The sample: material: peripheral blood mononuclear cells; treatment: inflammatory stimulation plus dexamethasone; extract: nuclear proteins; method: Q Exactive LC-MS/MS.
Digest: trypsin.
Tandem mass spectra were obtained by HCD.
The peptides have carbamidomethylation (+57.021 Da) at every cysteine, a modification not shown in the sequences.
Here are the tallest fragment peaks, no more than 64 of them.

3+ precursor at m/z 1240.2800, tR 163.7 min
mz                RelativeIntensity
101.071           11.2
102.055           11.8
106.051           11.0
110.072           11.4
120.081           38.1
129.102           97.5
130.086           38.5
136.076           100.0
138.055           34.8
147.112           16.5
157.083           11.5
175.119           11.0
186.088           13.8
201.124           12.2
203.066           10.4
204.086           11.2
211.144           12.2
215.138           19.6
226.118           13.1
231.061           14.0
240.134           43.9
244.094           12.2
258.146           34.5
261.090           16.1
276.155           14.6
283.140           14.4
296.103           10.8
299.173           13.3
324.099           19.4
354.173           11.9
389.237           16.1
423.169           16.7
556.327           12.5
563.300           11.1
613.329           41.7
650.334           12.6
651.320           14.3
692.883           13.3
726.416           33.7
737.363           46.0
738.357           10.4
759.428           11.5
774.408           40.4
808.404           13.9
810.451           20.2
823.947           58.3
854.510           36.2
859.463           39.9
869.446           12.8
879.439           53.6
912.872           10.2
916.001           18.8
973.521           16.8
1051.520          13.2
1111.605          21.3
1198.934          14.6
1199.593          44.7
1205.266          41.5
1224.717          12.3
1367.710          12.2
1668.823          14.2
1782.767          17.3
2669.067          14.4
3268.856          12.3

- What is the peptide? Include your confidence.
  EIVRDIKEKLCYVALDFEQEMAMVASSSSLEK (prob. 99%)

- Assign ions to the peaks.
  [(147.112, "y1 +K"), (276.155, "y2 +E"), (389.237, "y3 +L"), (563.300, "y5 +SS"), (650.334, "y6 +S"), (737.363, "y7 +S"), (808.404, "y8 +A"), (613.329, "b5"), (726.416, "b6 +I"), (854.510, "b7 +K"), (556.327, "b9 2+ +EK"), (1224.717, "b10 +L"), (692.883, "b11 2+ +C"), (774.408, "b12 2+ +Y"), (823.947, "b13 2+ +V"), (859.463, "b14 2+ +A"), (916.001, "b15 2+ +L"), (973.521, "b16 2+ +D"), (129.102, "y1-H2O"), (130.086, "y1-NH3"), (258.146, "y2-H2O"), (1367.710, "b11-NH3"), (102.055, "a1"), (215.138, "a2"), (201.124, "int SL"), (261.090, "int EM"), (296.103, "int CY-CO"), (324.099, "int CY"), (423.169, "int CYV"), (101.071, "immonium Q"), (120.081, "immonium F"), (136.076, "immonium Y")]

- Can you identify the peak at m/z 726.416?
  At m/z 726.416: b6, corresponding to the first 6 residues (EIVRDI), charge 1+.

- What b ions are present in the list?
  b5, b6, b7, b9, b10, b11, b12, b13, b14, b15 and b16.